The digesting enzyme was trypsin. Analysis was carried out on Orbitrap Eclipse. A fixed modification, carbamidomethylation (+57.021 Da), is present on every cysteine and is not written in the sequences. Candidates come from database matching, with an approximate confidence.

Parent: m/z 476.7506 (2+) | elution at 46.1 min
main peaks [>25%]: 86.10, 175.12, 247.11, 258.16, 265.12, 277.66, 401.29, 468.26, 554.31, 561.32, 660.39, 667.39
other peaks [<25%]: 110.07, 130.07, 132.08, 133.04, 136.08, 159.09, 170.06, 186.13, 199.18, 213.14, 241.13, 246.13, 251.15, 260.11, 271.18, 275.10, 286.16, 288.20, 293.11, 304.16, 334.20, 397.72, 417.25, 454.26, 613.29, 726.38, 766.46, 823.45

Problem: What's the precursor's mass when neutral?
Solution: 951.487 Da, i.e. (m/z − 1.00728) × 2.

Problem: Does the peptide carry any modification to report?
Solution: No, none to report.

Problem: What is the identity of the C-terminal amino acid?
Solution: Arginine, R.

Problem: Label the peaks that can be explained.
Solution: y4 at 561.32, y5 at 660.39, y1 at 175.12, a2 at 265.12, imm(L/I) at 86.10, y3 at 401.29, y2 at 288.20, imm(Y) at 136.08, imm(C(cam)) at 133.04, b2 at 293.11, y2-NH3 at 271.18, int. VC at 260.11, b2-H2O at 275.10, y6 at 823.45

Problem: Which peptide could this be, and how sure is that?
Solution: EYVCIIR, 99%
Likely also present: WVIHIER [z=2] - b2 at 286.16, y2 at 304.16, y3 at 417.25, y4 at 554.31, y5 at 667.39, y6 at 766.46